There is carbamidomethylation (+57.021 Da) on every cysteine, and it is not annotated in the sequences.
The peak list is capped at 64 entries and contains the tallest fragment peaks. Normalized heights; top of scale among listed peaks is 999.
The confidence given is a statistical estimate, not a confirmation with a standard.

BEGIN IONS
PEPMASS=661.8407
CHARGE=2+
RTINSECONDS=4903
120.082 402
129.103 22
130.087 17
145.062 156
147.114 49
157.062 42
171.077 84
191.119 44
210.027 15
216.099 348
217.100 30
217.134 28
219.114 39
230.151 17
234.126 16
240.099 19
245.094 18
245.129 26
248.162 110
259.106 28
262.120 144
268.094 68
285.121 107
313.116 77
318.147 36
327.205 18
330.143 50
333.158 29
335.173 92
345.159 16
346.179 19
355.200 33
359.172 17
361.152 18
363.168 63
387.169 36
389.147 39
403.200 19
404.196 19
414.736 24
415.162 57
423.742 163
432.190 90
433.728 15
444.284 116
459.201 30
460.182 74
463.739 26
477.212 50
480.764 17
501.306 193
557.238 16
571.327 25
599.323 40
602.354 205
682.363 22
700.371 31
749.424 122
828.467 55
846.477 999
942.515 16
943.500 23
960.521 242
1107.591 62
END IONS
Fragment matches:
y1 147.114
y2 248.162
y4 444.284
y5 501.306
y6 602.354
y7 749.424
y8 846.477
y8++ 423.742
y9 960.521
y9++ 480.764
y10 1107.591
b2 145.062
b3 216.099
b4 363.168
b5 477.212
y1-H2O 129.103
y1-NH3 130.087
y2-H2O 230.151
y8-H2O 828.467
y8-H2O++ 414.736
y9-H2O 942.515
y9-NH3 943.500
b4-H2O 345.159
b5-H2O 459.201
b5-NH3 460.182
b6-NH3 557.238
a4 335.173
internal-AF-CO 191.119
internal-PF-CO 217.134
internal-AF 219.114
internal-FN-CO 234.126
internal-PF 245.129
internal-FN 262.120
internal-AFN 333.158
internal-PFT 346.179
internal-TGPV 355.200
internal-FNP 359.172
internal-PFTG 403.200
internal-PFTGPV 599.323
imm F 120.082
Proposed peptide: SGAFNPFTGPVTK - 99%
Modifications: none; Calculated monoisotopic mass: 1321.6667 Da; Cleavages seen: 10 of 12; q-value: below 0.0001; Order taken from the database: S1-G2, P10-V11

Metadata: Protease used: trypsin. MS/MS acquired on Q Exactive.